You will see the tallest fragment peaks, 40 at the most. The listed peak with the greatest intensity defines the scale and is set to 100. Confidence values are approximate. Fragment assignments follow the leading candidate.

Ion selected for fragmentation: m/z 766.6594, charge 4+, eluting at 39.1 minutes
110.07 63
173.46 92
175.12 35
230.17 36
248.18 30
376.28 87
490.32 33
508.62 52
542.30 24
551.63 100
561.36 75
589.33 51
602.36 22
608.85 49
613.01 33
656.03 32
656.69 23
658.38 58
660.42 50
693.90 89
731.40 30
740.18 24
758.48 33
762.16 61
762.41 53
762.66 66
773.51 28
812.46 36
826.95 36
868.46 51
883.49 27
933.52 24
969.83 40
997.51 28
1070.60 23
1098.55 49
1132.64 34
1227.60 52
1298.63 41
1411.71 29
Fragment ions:
* 175.12 = y1+ +R
* 602.36 = y5+
* 731.40 = y6+ +E
* 868.46 = y7+ +H
* 997.51 = y8+ +E
* 1098.55 = y9+ +T
* 1227.60 = y10+ +E
* 1298.63 = y11+ +A
* 1411.71 = y12+ +L
* 608.85 = b6++
* 658.38 = b7++ +V
* 693.90 = b8++ +A
* 508.62 = b9+++ +H
* 826.95 = b10++ +E
* 551.63 = b10+++
* 883.49 = b11++ +L
* 589.33 = b11+++
* 613.01 = b12+++ +A
* 656.03 = b13+++ +E
* 1070.60 = b5-NH3+
* 762.16 = p-H2O++++
* 110.07 = imm H
* 230.17 = whole tag
* 762.41 = p-H2O++++ iso1
* 762.66 = p-H2O++++ iso2
Interpretation: [TMT6plex]-K[TMT6plex]EELEEVAHELAETEHENTVLR
Assignment confidence: 0.99
Molecular formula: C126[13C]8H217N33[15N]2O46
Precursor error: +5.2 ppm
Matched intensity: 65%
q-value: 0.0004
Precursor neutral mass: 3062.608 Da

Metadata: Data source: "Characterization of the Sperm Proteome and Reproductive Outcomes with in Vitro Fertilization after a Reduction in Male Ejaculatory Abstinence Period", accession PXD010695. Organism(s): Homo sapiens. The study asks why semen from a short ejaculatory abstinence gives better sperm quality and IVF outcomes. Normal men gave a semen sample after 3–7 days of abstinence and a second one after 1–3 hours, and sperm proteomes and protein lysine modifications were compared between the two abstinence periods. Sample conditions: material: sperm from semen; clinical group: normal. The digestion used trypsin. Which instrument and fragmentation? Orbitrap Fusion and HCD.